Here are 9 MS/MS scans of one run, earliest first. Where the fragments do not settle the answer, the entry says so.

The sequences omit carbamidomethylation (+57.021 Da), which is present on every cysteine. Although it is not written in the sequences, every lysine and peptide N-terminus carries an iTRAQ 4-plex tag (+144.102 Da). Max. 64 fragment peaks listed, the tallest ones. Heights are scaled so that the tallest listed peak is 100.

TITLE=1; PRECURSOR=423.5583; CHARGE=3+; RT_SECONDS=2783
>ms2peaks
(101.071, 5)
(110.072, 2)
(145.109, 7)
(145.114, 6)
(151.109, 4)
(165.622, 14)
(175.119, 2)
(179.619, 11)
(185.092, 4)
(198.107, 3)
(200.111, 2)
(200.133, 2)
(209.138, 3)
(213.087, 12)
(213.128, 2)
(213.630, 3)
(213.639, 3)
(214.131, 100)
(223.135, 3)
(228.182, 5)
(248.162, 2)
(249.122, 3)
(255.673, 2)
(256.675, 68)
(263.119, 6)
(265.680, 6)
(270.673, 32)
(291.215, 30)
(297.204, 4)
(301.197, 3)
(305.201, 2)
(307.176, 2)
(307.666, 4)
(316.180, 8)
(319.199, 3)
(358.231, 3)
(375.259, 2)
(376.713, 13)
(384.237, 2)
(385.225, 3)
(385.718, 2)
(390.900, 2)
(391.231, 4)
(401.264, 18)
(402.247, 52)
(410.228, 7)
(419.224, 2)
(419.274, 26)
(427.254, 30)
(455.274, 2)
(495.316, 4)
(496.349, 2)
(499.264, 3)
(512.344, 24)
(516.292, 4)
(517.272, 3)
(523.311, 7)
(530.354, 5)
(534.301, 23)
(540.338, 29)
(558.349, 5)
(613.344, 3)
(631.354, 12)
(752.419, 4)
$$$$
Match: RGS[Phospho]LPDQK (near certain, 99%)
Modifications: phosphorylation on S3
Neutral mass: 1267.653 Da
Marked peaks: b3-H3PO4^2 at 214.131 | y2-NH3 at 402.247 | b4-H3PO4^2 at 270.673 | b3-H3PO4 at 427.254 | y1 at 291.215 | b4-H3PO4 at 540.338 | y2 at 419.274 | y3 at 534.301 | y2-H2O at 401.264 | b6-H3PO4^2 at 376.713 | internal PD at 213.087 | y4 at 631.354 | b2^2 at 179.619 | y4^2 at 316.180 | whole tag at 145.109 | b3^2 at 263.119 | imm. Q at 101.071 | internal PD-CO at 185.092 | b6-H3PO4 at 752.419 | y3-H2O at 516.292 | y4-NH3^2 at 307.666 | b1^2 at 151.109 | b5-H3PO4^2 at 319.199 | y3-NH3 at 517.272 | b2 at 358.231 | y4-H2O at 613.344 | y4-H2O^2 at 307.176 | parent-H3PO4^3 at 390.900

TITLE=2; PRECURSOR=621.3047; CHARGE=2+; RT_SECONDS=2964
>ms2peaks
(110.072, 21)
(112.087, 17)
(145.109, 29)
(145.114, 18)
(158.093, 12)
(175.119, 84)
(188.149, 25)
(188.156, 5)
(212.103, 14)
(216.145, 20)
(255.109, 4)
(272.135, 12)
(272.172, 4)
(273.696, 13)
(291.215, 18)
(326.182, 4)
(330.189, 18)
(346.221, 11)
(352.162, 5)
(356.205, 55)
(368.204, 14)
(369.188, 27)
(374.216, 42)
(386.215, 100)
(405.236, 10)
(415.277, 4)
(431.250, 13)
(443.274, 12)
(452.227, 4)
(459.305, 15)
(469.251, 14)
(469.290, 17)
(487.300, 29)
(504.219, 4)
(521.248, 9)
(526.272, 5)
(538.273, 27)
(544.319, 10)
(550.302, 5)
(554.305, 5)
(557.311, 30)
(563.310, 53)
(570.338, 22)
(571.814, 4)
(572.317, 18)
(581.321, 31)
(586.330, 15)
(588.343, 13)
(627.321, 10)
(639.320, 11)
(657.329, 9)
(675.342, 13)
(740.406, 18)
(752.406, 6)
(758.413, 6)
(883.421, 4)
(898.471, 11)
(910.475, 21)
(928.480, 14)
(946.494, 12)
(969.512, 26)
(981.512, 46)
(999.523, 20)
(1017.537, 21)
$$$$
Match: AGTITST[Phospho]PNR (very likely, 95%)
Modifications: phosphorylation on T7
Neutral mass: 1240.595 Da
Marked peaks: y3 at 386.215 | y1 at 175.119 | b3-H2O at 356.205 | b3 at 374.216 | b4 at 487.300 | whole tag at 145.109 | y3-NH3 at 369.188 | b9-H3PO4 at 969.512 | a1 at 188.149 | b5-H2O at 570.338 | b1 at 216.145 | parent-H3PO4^2 at 572.317 | b4-H2O at 469.290 | imm. R-NH3 at 112.087 | a4 at 459.305 | y9-H3PO4 at 928.480 | y3-H2O at 368.204 | y4-H3PO4 at 469.251 | internal PN at 212.103 | b5 at 588.343 | y1-NH3 at 158.093 | y2-NH3 at 272.135 | a3 at 346.221 | y6-H3PO4 at 657.329 | b7-H3PO4 at 758.413

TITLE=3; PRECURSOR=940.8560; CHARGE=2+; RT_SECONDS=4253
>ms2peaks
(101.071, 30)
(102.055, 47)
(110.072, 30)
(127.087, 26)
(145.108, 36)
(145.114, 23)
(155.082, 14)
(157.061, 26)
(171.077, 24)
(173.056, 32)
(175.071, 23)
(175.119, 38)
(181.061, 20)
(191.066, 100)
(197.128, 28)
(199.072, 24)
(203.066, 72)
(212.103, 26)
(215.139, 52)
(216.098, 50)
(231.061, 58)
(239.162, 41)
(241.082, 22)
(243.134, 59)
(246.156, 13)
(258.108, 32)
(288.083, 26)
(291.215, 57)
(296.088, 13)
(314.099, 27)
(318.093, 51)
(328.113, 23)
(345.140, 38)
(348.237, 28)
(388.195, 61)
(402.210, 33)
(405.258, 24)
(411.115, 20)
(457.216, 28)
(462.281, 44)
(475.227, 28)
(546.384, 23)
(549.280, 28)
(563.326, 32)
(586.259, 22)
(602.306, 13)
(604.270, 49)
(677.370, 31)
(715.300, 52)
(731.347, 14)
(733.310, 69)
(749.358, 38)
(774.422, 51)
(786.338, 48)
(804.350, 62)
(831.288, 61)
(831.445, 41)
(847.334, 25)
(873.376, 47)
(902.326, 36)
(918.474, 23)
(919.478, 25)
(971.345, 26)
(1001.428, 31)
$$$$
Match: SSS[Phospho]SEEASQELESDDG (long shot, 35%); SS[Phospho]SSEEASQELESDDG (long shot, 25%); SSSS[Phospho]EEASQELESDDG (long shot, 20%); S[Phospho]SSSEEASQELESDDG (long shot, 5%)
Same sequence; the site is what is uncertain.
Neutral mass: 1879.697 Da
Marked peaks, taking the likeliest candidate: y2 at 191.066 | b6-H3PO4 at 733.310 | b7-H3PO4 at 804.350 | b6 at 831.288 | b3-H3PO4 at 388.195 | internal SDD at 318.093 | b5-H3PO4 at 604.270 | imm. E at 102.055 | internal SQE at 345.140 | b7 at 902.326 | whole tag at 145.108 | y2-H2O at 173.056 | imm. Q at 101.071 | b4-H3PO4 at 475.227 | b8-H2O at 971.345 | y3-H2O at 288.083

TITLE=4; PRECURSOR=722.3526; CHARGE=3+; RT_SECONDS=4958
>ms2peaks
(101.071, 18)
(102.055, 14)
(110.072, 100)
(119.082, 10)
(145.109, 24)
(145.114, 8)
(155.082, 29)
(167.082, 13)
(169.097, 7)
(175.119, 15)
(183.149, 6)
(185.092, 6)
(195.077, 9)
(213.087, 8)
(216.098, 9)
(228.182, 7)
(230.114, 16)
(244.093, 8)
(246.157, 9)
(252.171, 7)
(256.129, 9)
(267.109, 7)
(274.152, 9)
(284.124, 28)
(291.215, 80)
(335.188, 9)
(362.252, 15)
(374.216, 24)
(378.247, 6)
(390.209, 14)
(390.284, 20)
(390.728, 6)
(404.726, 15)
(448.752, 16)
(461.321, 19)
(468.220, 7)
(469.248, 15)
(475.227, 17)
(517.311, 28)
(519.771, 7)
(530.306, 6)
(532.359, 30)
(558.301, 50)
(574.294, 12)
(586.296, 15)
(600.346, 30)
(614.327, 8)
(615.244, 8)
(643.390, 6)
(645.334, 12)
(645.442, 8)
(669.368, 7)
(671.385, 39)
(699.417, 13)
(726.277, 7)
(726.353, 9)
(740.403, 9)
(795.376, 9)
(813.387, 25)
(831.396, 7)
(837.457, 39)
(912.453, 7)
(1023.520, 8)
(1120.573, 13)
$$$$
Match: ELGNIHETSQDLS[Phospho]PEK (near certain, 98%)
Modifications: phosphorylation on S13
Neutral mass: 2164.036 Da
Marked peaks: imm. H at 110.072 | y1 at 291.215 | b4 at 558.301 | b5 at 671.385 | y3 at 517.311 | whole tag at 145.109 | imm. Q at 101.071 | b7^2 at 469.248 | b6^2 at 404.726 | imm. E at 102.055 | y5-H3PO4 at 699.417 | a1 at 246.157 | b1 at 274.152 | y12-H2O^2 at 795.376 | b8^2 at 519.771 | a5 at 643.390 | a4 at 530.306

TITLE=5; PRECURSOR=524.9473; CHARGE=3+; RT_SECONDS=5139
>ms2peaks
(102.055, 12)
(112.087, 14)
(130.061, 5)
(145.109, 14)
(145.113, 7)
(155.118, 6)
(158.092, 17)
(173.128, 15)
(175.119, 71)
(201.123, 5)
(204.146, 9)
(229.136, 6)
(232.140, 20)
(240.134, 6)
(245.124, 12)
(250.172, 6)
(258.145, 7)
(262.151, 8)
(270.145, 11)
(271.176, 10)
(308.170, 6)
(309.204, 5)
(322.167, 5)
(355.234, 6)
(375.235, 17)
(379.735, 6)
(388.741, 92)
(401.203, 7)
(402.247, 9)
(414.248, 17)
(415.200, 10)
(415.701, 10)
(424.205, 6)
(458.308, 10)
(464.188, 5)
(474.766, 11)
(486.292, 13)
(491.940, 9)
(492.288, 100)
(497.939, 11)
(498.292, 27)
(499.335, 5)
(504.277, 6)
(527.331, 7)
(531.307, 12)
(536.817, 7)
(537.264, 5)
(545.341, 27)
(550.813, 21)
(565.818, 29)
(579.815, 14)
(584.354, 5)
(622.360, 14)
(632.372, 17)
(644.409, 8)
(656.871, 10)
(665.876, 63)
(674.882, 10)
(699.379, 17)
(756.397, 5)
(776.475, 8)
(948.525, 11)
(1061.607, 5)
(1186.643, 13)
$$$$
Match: SLS[Phospho]LGDKEISR (near certain, 99%)
Modifications: phosphorylation on S3
Neutral mass: 1571.820 Da
Marked peaks: parent-H3PO4^3 at 492.288 | y5^2 at 388.741 | y1 at 175.119 | y9-H3PO4^2 at 565.818 | b8-H3PO4^2 at 550.813 | b1 at 232.140 | b3-H3PO4 at 414.248 | b6-H3PO4 at 699.379 | y3 at 375.235 | y1-NH3 at 158.092 | internal IS-CO at 173.128 | y10-H3PO4^2 at 622.360 | imm. R-NH3 at 112.087 | whole tag at 145.109 | b7-H3PO4^2 at 486.292 | imm. E at 102.055 | y2-NH3 at 245.124 | y8^2 at 531.307 | y7 at 948.525 | y7^2 at 474.766 | internal KE at 402.247 | a1 at 204.146 | y2 at 262.151 | y5 at 776.475 | b4-H3PO4 at 527.331 | y4 at 504.277 | y5-H2O^2 at 379.735 | b5-H3PO4 at 584.354 | internal IS at 201.123 | y8 at 1061.607

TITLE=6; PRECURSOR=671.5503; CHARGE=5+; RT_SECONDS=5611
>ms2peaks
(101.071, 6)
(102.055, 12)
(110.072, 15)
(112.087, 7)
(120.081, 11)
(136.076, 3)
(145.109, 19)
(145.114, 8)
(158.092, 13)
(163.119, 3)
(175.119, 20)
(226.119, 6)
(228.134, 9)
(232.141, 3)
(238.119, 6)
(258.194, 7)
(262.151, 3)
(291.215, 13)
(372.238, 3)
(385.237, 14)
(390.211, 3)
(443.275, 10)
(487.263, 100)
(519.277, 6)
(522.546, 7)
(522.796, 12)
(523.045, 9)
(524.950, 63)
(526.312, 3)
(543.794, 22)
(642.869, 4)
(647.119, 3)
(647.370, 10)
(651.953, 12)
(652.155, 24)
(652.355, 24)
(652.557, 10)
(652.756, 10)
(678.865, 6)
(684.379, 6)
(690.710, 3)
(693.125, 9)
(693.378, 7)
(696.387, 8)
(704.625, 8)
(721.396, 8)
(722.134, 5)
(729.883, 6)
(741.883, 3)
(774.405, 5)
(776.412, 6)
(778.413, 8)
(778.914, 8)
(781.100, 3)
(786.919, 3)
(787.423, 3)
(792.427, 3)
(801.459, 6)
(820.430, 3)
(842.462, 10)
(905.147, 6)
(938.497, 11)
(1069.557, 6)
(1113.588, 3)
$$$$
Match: LNAT[Phospho]ASLEQDKIEPPRAPRPQADPSAGR (toss-up, 50%); LNATAS[Phospho]LEQDKIEPPRAPRPQADPSAGR (toss-up, 40%)
Same sequence; the site is what is uncertain.
Neutral mass: 3352.715 Da
Marked peaks, taking the likeliest candidate: y5 at 487.263 | y15^3 at 524.950 | parent-H3PO4^5 M+2 at 652.355 | parent-H3PO4^5 M+1 at 652.155 | y1 at 175.119 | whole tag at 145.109 | y1-NH3 at 158.092 | imm. E at 102.055 | parent-H3PO4^5 at 651.953 | parent-H3PO4^5 M+3 at 652.557 | b3 at 443.275 | b13-H3PO4^2 at 842.462 | y15-NH3^2 M+1 at 778.914 | b11-H3PO4^2 at 721.396 | y18^3 at 696.387 | y15-NH3^2 at 778.413 | imm. R-NH3 at 112.087 | b1 at 258.194 | b6-H3PO4 at 684.379 | internal PQ at 226.119 | y14-NH3^2 at 729.883 | imm. Q at 101.071 | y15^2 M+1 at 787.423 | y2 at 232.141 | y21^3 at 820.430 | b2 at 372.238 | b4-H3PO4 at 526.312 | y15^2 at 786.919 | y4 at 390.211

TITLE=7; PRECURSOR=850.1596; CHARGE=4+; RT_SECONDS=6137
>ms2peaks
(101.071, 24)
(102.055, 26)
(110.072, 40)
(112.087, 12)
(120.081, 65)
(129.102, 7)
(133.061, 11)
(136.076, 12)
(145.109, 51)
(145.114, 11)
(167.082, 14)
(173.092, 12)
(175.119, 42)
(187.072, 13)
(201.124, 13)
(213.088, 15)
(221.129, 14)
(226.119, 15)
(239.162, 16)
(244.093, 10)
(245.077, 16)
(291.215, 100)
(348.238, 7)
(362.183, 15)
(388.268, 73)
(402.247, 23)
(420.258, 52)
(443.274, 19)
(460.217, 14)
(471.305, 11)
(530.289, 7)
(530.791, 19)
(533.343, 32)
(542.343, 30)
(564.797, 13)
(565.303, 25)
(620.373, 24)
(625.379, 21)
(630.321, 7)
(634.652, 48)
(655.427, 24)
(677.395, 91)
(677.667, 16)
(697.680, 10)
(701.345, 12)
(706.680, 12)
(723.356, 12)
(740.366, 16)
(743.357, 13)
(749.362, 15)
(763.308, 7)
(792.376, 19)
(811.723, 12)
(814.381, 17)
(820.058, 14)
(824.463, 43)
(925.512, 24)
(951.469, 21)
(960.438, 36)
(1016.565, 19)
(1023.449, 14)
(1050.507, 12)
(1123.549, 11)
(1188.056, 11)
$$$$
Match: LENESQDSRKS[Phospho]LEDESQETFGSLEK (toss-up, 50%); LENESQDS[Phospho]RKSLEDESQETFGSLEK (long shot, 25%); LENESQDSRKSLEDES[Phospho]QETFGSLEK (long shot, 10%); LENES[Phospho]QDSRKSLEDESQETFGSLEK (long shot, 5%)
Same sequence; the site is what is uncertain.
Neutral mass: 3396.609 Da
Marked peaks, taking the likeliest candidate: y1 at 291.215 | y5 at 677.395 | imm. F at 120.081 | y2 at 420.258 | whole tag at 145.109 | y6 at 824.463 | b7 at 960.438 | y3 at 533.343 | imm. E at 102.055 | y7 at 925.512 | y4 at 620.373 | imm. Q at 101.071 | y2-H2O at 402.247 | b14-H3PO4^2 at 951.469 | imm. R-NH3 at 112.087 | b18-H3PO4^2 at 1188.056 | b17-H3PO4^2 at 1123.549 | b4 at 630.321

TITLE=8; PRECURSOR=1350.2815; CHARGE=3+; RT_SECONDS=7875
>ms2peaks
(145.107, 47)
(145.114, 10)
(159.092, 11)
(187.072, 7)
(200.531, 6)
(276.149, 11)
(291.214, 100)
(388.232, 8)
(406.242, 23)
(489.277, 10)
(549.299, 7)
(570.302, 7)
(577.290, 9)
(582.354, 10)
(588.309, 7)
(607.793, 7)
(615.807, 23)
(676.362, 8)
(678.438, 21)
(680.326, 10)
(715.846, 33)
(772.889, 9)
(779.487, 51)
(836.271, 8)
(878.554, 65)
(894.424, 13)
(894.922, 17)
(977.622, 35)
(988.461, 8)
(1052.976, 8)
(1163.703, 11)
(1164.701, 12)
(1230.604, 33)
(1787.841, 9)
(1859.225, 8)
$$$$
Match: MGPFVERGPDEAIEDGEEGS[Phospho]EDDAEWVVTKDK (very likely, 90%)
Modifications: phosphorylation on S20
Neutral mass: 4047.823 Da
Marked peaks: y1 at 291.214 | y5 at 878.554 | y4 at 779.487 | whole tag at 145.107 | y6 at 977.622 | b12^2 at 715.846 | b10 at 1230.604 | y2 at 406.242 | b10^2 at 615.807 | y3 at 678.438 | b15^2 M+1 at 894.922 | b15^2 at 894.424 | y7 M+1 at 1164.701 | y7 at 1163.703 | imm. W at 159.092 | b1 at 276.149 | b11^2 at 680.326 | internal TKD at 489.277 | y7^2 at 582.354 | b15 at 1787.841 | b4 at 577.290 | b5 at 676.362 | y2-H2O at 388.232 | internal GE at 187.072 | a4 at 549.299

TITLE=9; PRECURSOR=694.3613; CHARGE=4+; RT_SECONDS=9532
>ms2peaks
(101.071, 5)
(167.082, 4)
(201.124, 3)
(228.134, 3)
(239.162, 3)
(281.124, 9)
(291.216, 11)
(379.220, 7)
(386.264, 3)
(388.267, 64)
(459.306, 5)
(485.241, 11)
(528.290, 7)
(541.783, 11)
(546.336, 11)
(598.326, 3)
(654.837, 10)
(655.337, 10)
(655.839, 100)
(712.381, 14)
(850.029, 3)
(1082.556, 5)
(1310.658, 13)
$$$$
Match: TSRYETSLLDLVQSLS[Phospho]PNSAPK (likely, 70%); TSRYETSLLDLVQS[Phospho]LSPNSAPK (long shot, 15%)
Same sequence; the site is what is uncertain.
Neutral mass: 2773.416 Da
Marked peaks, taking the likeliest candidate: b10^2 at 655.839 | y2 at 388.267 | b11^2 at 712.381 | b10 at 1310.658 | y1 at 291.216 | b8^2 at 541.783 | b7^2 at 485.241 | y4 at 546.336 | y6^2 at 379.220 | imm. Q at 101.071 | b8 at 1082.556 | y3 at 459.306 | b9^2 at 598.326 | internal VQ at 228.134 | internal SL at 201.124

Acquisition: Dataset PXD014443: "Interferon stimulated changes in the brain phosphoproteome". The sample analysed here came from Mus musculus. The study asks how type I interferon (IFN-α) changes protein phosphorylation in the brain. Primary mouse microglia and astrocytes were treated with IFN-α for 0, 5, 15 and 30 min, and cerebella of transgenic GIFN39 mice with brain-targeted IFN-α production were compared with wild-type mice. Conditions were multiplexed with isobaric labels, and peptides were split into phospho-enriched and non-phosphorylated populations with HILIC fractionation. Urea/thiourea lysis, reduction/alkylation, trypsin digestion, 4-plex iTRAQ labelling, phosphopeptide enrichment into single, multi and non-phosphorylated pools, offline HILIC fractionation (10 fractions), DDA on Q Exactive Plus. Recorded for this sample: material: primary astrocytes; extract: singly phosphorylated peptides; fraction: 2. The protease used was trypsin.